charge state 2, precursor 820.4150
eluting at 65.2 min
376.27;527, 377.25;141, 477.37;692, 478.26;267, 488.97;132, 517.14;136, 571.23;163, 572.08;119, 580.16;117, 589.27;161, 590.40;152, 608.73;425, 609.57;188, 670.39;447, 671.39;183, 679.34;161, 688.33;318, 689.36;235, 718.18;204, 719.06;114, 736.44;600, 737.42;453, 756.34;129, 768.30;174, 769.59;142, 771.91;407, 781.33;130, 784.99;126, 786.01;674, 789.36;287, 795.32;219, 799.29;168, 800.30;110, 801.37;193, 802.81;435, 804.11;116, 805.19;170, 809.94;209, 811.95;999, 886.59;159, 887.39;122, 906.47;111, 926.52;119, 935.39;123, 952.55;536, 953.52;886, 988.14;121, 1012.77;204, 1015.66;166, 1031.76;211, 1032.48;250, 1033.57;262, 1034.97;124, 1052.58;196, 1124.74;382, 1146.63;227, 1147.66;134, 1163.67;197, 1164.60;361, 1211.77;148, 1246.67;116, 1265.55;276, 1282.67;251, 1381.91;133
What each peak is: [(376.27, "y1"), (477.37, "y2"), (679.34, "y4"), (736.44, "y5"), (952.55, "y7"), (589.27, "b5"), (688.33, "b6"), (1032.48, "b10"), (1163.67, "b11"), (1033.57, "y8-H2O"), (571.23, "b5-H2O"), (670.39, "b6-H2O"), (799.29, "b7-H2O"), (789.36, "a7"), (377.25, "y1 isotope"), (478.26, "y2 isotope"), (671.39, "b6-H2O isotope"), (800.30, "b7-H2O isotope")]
Best match: VC(+57.02)VETVESGAMTK(+229.16) (0.99)
Modified residues: carbamidomethylation on C2 and a TMT 6/10/11-plex tag on K13
Calculated monoisotopic mass: 1638.8160 Da
Source protein: Isocitrate dehydrogenase [NADP], mitochondrial (IDH2, P48735)
Position in protein: 401-413
Measured neutral mass: 1638.815 Da

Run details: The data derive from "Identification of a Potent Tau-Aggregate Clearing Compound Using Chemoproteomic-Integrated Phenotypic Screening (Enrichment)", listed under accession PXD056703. Taxonomy: Homo sapiens. Live SH-SY5Y cells treated with probe (5 µM) ± competitor (25 µM) 30 min; lysis, CuAAC click to biotin-azide, MeOH/CHCl3 precipitation, reduction/alkylation, streptavidin enrichment, on-bead trypsin digestion, TMT labelling, fractionation; Orbitrap Fusion Lumos. Sample conditions: strain: SH-SY5Y; material: cell lysate; extract: streptavidin enrichment of probe-labelled proteins. The proteins were cleaved with trypsin. Instrument used: Orbitrap Fusion Lumos. Fragmentation used: CID. Fragments were measured at unit resolution, so match them within 0.5 m/z.